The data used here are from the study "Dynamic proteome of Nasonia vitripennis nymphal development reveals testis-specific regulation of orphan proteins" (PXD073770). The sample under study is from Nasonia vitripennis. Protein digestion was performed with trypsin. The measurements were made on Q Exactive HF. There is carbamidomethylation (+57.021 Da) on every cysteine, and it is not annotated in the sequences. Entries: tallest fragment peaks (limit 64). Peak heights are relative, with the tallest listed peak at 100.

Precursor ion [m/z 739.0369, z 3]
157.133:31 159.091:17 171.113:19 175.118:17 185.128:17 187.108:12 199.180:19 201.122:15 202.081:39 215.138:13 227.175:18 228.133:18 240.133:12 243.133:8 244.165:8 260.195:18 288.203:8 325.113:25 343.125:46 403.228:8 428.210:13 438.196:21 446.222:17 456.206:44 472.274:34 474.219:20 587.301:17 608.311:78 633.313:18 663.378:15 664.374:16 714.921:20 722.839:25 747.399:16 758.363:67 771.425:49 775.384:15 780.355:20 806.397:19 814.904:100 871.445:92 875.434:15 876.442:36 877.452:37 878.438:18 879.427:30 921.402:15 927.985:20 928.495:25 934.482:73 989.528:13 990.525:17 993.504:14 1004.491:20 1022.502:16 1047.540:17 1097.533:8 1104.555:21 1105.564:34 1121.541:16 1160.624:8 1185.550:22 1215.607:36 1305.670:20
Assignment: N[Deamidated]GSTIILANDPDADRLACAVK [90%]
Modified residues: deamidation on N1; Molecular formula: C92H155N27O34S; Theoretical neutral mass: 2214.0950 Da; Precursor mass error: -2.8 ppm; Bonds covered: 7 of 20; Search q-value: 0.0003; Protein match: Phosphoglucomutase-2 (100117450, A0A7M7LLI5); Residues: 304-324; Protein's organism: Nasonia vitripennis; Order taken from the database: N1-T4, N9-D10, D12-K21
Matched peaks: b4-H2O = 343.13 | a5 = 446.22 | b5-H2O = 456.21 | b5 = 474.22 | b6 = 587.30 | y11 2+ = 608.31 | y13 2+ = 722.84 | y14 2+ = 758.36 | b8 = 771.43 | y15-NH3 2+ = 806.40 | y15 2+ = 814.90 | y16 2+ = 871.45 | y17 2+ = 927.99 | y17 2+ 13C = 928.50 | b11 = 1097.53 | y11 = 1215.61